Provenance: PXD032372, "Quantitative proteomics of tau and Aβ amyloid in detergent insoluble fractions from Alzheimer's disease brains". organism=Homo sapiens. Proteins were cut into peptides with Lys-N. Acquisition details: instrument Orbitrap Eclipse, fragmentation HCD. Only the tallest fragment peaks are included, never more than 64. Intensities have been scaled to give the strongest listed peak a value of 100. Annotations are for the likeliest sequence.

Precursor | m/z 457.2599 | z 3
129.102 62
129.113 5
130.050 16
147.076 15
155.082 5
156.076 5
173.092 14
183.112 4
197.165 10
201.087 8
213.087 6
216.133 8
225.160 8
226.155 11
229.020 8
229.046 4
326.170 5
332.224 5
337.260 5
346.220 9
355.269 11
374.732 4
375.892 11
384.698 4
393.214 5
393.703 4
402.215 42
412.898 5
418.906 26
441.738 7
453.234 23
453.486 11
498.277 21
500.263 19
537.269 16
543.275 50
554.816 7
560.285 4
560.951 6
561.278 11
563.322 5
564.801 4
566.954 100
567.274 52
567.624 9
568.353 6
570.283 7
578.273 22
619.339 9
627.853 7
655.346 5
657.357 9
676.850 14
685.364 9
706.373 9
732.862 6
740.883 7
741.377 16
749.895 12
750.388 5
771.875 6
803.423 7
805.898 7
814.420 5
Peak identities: y1 +Q (147.076); y5 (578.273); y6 +K (706.373); y7 +P (803.423); y7^2+ (402.215); y10^2+ +IPD (564.801); b3 +KLI (355.269); y1-17 (130.050); y3-17^2+ (173.092); y7-18^2+ (393.214); y7-17^2+ (393.703); b2-17 (225.160); b3-18 (337.260)
Match: KLIPDPKSESKQ
Reliability: 0.99
Also possible: nothing close
Mass error: -2.5 ppm
Share of listed intensity explained: 19%
Cleavages seen: 6 of 11
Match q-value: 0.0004
Protein: Protein kinase C beta type (PRKCB, P05771)
Position in protein: 199-210
Precursor neutral mass: 1368.758 Da
Stretches of unproven order: K1-L2, P4-D5, S8-K11